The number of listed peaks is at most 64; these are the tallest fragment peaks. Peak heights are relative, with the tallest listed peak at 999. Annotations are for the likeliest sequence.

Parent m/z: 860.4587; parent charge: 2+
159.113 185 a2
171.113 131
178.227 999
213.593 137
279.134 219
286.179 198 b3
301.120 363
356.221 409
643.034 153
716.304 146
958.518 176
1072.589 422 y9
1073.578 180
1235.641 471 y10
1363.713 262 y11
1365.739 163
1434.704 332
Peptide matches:
- SVVAQYNAEQLLTQR (probable)
Calculated monoisotopic mass: 1718.8951 Da
Precursor mass error: +4.5 ppm
Explained intensity: 31%
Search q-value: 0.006
Order not fixed by the main ion series: S1-V3, N7-R15

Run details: Sample source (organism): Pyropia haitanensis. Experimental condition: material: thalli; treatment: hydrated (control). The proteins underwent trypsin digestion. The peptide ions were fragmented by HCD; the mass spectrometer was Orbitrap Fusion Lumos.